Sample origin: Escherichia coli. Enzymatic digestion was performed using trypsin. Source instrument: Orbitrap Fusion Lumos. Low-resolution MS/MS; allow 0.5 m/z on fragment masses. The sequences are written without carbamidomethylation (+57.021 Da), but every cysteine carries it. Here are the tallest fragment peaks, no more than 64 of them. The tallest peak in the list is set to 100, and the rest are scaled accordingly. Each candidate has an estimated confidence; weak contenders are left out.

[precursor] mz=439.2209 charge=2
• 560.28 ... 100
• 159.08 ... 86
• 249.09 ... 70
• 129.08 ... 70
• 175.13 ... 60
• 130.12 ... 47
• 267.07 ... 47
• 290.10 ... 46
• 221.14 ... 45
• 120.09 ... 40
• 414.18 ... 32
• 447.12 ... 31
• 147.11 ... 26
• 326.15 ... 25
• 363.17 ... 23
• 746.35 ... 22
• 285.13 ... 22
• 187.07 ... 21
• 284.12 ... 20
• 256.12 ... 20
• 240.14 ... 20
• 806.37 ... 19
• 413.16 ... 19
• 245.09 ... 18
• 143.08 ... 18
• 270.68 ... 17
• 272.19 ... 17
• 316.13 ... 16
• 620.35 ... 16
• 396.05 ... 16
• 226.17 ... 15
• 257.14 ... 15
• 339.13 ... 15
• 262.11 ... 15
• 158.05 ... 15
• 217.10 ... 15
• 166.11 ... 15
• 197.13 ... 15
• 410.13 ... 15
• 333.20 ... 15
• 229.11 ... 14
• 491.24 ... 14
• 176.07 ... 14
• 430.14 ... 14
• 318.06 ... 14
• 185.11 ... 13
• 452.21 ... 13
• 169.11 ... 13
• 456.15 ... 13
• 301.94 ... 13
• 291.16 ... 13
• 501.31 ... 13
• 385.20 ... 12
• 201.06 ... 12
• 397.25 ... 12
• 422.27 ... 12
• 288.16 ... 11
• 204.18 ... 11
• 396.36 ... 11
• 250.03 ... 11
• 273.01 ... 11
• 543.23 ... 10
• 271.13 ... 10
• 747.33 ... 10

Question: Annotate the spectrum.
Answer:
y1-NH3: 158.05
imm W: 159.08
y1: 175.13
y2-NH3: 229.11
a2: 290.10
y3-NH3: 316.13
b2: 318.06
y3: 333.20
b3-H2O: 413.16
y4: 447.12
y5: 560.28
y6: 746.35
y6 isotope: 747.33

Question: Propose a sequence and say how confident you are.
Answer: MWINSAR, high

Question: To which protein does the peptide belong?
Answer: Nicotinamide riboside transporter PnuC (pnuC, P0AFK2), residues 224 to 230.

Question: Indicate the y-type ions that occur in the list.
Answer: y1, y3, y4, y5 and y6.